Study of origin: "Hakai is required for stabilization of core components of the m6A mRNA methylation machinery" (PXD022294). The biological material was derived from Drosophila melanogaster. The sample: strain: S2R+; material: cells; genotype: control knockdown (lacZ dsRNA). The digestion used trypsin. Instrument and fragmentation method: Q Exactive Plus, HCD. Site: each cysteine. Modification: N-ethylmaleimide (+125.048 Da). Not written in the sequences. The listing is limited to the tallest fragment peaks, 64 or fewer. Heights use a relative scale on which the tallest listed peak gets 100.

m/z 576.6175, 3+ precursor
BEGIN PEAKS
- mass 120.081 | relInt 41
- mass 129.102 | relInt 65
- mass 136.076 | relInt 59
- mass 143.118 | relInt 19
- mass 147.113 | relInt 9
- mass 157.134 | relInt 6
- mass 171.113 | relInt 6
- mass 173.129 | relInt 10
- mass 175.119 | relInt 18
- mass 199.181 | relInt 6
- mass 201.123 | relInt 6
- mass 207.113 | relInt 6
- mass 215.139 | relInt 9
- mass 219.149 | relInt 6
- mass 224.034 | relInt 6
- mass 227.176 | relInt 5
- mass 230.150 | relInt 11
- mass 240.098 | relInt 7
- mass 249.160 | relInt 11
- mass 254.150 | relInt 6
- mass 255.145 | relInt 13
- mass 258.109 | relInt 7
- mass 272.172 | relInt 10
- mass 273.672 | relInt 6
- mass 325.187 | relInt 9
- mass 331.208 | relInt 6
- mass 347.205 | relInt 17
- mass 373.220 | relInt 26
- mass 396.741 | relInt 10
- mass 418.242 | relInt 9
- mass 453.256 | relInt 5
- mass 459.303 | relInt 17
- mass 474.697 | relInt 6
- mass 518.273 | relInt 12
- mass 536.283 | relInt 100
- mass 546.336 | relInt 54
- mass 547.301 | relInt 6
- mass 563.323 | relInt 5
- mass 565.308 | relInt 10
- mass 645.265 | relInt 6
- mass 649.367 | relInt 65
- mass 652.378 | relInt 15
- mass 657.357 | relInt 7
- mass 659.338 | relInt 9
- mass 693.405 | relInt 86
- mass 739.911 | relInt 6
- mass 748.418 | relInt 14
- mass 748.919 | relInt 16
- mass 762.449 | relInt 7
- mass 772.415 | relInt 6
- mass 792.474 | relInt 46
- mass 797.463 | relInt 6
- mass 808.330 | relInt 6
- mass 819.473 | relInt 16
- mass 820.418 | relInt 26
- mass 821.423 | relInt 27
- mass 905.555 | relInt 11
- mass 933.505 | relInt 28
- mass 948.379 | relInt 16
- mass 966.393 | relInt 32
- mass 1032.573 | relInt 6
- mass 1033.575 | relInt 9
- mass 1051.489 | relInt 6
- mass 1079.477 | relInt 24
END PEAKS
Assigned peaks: y1 (175.12) | y2 (272.17) | y3 (373.22) | y4 (536.28) | y5 (649.37) | y5^2 (325.19) | y6 (762.45) | y7 (819.47) | b6 (645.27) | b7 (808.33) | b9 (966.39) | b10 (1079.48) | y2-NH3 (255.15) | y4-H2O (518.27) | b9-H2O (948.38) | b9-H2O^2 (474.70) | a2 (207.11) | a10 (1051.49) | immonium Y (136.08)
Best hit: YAHTN[Deamidated]GYTGLLYTPR - 90%
Chemical formula: C79H114N20O24
Error: -0.5 ppm
Matched intensity: 38%
Bonds covered: 9 of 14
Protein match: Chromosome transmission fidelity 4 (Ctf4, Q494K2)
Location: 10-24
Measured neutral mass: 1726.831 Da
Order not fixed by the main ion series: Y1-G6